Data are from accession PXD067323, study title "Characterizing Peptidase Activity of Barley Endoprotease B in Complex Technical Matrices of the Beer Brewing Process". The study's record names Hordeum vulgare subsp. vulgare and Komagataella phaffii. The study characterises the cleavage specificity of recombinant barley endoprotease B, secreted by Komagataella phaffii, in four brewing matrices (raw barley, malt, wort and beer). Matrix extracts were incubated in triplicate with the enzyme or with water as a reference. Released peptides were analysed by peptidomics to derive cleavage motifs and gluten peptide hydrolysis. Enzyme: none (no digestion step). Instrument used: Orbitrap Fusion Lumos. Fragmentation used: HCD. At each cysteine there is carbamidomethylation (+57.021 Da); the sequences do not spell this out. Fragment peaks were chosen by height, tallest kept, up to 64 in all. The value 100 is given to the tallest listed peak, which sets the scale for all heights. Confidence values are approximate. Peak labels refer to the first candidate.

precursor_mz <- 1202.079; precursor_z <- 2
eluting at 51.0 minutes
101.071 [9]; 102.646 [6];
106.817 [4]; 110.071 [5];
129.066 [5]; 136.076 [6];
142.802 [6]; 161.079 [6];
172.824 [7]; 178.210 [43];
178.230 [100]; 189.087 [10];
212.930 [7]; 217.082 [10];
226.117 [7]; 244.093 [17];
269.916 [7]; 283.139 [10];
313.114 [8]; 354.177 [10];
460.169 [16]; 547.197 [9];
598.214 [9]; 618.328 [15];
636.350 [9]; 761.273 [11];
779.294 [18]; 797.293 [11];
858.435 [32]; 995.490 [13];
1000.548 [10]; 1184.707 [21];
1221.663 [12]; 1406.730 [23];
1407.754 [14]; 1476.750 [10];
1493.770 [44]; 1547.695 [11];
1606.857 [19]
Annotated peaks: 858.435 -> y9; 995.490 -> y10; 1221.663 -> y12; 1406.730 -> y14; 1493.770 -> y15; 1606.857 -> y16; 217.082 -> b2; 460.169 -> b4; 547.197 -> b5; 797.293 -> b7; 1476.750 -> y15-NH3; 779.294 -> b7-H2O; 189.087 -> a2; 244.093 -> int(QD); 101.071 -> Imm-Q; 110.071 -> Imm-H; 136.076 -> Imm-Y
ID: SEQDSSYISGQILHPNGGTIVNS
Confidence in the match: 90%
Elemental formula: C101H159N29O39 | Theoretical neutral mass: 2402.1350 Da | Bonds covered: 9 of 22 | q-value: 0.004 | Taxon: Hordeum vulgare | Order not fixed by the main ion series: S1-E2, Q3-D4, S6-Y7, G10-Q11, P15-S23